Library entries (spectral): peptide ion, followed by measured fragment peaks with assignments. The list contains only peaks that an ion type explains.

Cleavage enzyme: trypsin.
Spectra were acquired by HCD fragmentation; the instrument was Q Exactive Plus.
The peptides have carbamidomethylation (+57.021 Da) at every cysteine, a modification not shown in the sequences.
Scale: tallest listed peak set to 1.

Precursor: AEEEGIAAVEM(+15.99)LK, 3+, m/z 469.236
102.0555 -> 0.236 <E immonium>
129.1024 -> 0.211 <y1-H2O>
173.0924 -> 0.493 <a2>
201.0877 -> 0.560 <b2>
260.1982 -> 0.193 <y2>
316.1136 -> 0.265 <internal EEG>
330.1292 -> 0.204 <b3>
343.2353 -> 0.168 <y3-CH4SO>
376.1537 -> 0.245 <internal VEM(+15.99)>
407.2310 -> 0.146 <y3>
472.2786 -> 0.278 <y4-CH4SO>
536.2728 -> 0.593 <y4>
635.3418 -> 1.000 <y5>
642.3796 -> 0.272 <y6-CH4SO>
706.3763 -> 0.589 <y6>
713.4214 -> 0.264 <y7-CH4SO>
777.4067 -> 0.238 <y7>
Reliability: confident, 99%